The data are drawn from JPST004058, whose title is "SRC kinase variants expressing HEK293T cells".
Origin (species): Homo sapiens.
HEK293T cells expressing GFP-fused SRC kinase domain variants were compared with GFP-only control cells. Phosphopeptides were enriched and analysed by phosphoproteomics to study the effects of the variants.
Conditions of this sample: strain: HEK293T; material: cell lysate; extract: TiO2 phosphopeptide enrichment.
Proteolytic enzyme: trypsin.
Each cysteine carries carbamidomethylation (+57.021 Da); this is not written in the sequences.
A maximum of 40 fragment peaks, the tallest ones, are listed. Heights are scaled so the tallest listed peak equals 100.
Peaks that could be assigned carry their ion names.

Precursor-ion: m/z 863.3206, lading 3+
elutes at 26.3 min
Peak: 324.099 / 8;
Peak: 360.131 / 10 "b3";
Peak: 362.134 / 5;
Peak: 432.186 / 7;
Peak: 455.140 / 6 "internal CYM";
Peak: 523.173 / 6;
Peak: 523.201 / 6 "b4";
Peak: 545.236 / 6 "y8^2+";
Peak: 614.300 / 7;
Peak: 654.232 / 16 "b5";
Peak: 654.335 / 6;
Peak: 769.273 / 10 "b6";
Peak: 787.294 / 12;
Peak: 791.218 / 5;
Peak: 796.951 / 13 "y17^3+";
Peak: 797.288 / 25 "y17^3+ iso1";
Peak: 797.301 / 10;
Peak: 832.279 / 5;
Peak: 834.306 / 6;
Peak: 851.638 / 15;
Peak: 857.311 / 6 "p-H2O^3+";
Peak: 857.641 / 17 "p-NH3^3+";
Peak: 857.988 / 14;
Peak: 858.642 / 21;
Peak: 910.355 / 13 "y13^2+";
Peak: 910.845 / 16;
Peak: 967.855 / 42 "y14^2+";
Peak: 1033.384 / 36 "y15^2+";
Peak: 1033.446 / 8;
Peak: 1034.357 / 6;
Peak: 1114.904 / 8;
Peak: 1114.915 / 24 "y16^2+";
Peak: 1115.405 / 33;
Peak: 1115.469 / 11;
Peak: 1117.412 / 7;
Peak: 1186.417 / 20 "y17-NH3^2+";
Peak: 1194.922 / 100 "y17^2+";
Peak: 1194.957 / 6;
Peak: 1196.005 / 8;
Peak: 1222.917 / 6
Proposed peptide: AQCYMDTEQY(+79.97)EEAVRDY(+79.97)EK [probable, 90%]
Modifications: phosphorylation on Y10 and phosphorylation on Y17
Elemental formula: C102H152N26O45P2S2
Theoretical neutral mass: 2586.9322 Da
Error: +3.0 ppm
Explained intensity: 60%
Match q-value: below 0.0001
From protein: DnaJ homolog subfamily C member 7 (DNAJC7, Q99615)
Location: 335-353
Precursor neutral mass: 2586.940 Da
Order taken from the database: A1-Q2, T7-E11, E12-K19